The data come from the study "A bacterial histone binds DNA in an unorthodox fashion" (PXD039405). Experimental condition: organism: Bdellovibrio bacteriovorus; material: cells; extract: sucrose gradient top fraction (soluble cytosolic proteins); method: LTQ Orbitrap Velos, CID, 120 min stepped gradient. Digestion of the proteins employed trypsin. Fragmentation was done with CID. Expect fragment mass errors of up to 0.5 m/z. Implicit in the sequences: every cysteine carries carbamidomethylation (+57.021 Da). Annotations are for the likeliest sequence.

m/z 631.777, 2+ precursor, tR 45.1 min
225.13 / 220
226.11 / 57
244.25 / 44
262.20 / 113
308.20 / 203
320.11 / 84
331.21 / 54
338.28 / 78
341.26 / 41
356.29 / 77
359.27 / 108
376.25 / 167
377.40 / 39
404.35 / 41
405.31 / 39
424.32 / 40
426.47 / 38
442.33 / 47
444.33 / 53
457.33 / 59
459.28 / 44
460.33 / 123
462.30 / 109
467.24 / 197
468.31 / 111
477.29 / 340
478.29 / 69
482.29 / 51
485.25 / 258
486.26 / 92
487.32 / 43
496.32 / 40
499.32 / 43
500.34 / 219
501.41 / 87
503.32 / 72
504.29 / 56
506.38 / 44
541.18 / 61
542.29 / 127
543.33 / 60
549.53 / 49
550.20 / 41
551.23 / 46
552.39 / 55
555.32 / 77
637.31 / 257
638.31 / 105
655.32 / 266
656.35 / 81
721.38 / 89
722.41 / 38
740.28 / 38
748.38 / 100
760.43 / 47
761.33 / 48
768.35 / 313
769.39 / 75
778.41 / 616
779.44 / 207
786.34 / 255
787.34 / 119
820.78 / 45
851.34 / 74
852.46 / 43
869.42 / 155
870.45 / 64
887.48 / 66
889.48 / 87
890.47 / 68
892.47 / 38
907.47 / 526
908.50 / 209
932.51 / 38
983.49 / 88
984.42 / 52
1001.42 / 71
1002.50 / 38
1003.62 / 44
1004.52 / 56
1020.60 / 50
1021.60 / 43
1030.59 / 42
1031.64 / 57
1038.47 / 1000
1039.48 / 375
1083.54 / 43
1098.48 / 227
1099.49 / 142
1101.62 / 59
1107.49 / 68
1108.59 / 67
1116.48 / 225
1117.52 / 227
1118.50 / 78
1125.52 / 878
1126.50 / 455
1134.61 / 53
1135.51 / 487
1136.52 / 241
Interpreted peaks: 225.13 = b2, 244.25 = y2-H2O, 262.20 = y2, 356.29 = b3, 359.27 = y3-NH3, 376.25 = y3, 377.40 = y3 M+1, 459.28 = y4-H2O, 460.33 = y4-NH3, 467.24 = b4-H2O, 477.29 = y4, 478.29 = y4 M+1, 485.25 = b4, 486.26 = b4 M+1, 542.29 = b5, 543.33 = b5 M+1, 637.31 = b6-H2O, 638.31 = b6-H2O M+1, 655.32 = b6, 656.35 = b6 M+1, 721.38 = y6, 722.41 = y6 M+1, 760.43 = y7-H2O, 768.35 = b7-H2O, 769.39 = b7-H2O M+1, 778.41 = y7, 779.44 = y7 M+1, 786.34 = b7, 787.34 = b7 M+1, 869.42 = b8-H2O, 870.45 = b8-H2O M+1, 887.48 = b8, 889.48 = y8-H2O, 907.47 = y8, 908.50 = y8 M+1, 983.49 = b9-H2O, 1001.42 = b9, 1002.50 = b9 M+1, 1038.47 = y9, 1039.48 = y9 M+1, 1098.48 = b10-H2O, 1107.49 = y10-H2O, 1116.48 = b10, 1125.52 = y10, 1126.50 = y10 M+1
Candidate: HSMEGIMTNDK
How sure: high
Modified residues: none
Chemical formula: C50H83N15O19S2
Calculated monoisotopic mass: 1261.5431 Da
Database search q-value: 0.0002
Protein's organism: Bdellovibrio bacteriovorus
Residues the ladder does not order: none